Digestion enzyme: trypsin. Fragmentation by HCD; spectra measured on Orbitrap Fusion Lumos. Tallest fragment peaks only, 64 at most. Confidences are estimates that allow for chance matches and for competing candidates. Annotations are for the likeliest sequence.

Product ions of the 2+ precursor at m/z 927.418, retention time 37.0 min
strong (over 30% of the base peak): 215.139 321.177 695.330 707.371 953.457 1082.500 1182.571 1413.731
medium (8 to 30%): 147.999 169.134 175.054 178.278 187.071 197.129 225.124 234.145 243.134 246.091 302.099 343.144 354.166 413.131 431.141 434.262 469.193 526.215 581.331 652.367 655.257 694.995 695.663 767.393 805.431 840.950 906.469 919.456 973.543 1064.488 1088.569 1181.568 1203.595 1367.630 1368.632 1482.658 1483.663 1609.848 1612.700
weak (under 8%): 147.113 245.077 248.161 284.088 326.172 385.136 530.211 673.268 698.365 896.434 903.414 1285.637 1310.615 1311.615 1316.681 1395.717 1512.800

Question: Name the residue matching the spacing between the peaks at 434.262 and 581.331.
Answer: Gap of 147.069 observed, consistent with residue mass 147.068 for phenylalanine (F).

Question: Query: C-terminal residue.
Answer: K, that is, lysine.

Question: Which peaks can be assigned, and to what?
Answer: 147.113 y1 +K | 234.145 y2 +S | 321.177 y3 +S | 434.262 y4 +L | 581.331 y5 +F | 652.367 y6 +A | 767.393 y7 +D | 896.434 y8 +E | 953.457 y9 +G | 1082.500 y10 +E | 1181.568 y11 +V | 1310.615 y12 +E | 1367.630 y13 +G | 1482.658 y14 +N(deam) | 243.134 b2 +EL | 673.268 b6 | 1064.488 y10-18 | 225.124 b2-18 | 354.166 b3-18 | 469.193 b4-18 | 526.215 b5-18 | 655.257 b6-18 | 215.139 a2 | 284.088 internal EN(deam)G-18 | 302.099 internal EN(deam)G | 431.141 internal EN(deam)GE | 1182.571 y11 isotope | 1311.615 y12 isotope | 1368.632 y13 isotope | 1483.663 y14 isotope

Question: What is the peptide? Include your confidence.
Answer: ELEN(deam)GEVEGEDAFLSSK 0.99

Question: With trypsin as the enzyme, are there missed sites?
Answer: There are none.

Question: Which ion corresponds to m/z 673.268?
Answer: The signal at m/z 673.268 corresponds to b6, namely the first 6 residues (ELENGE), charge 1+.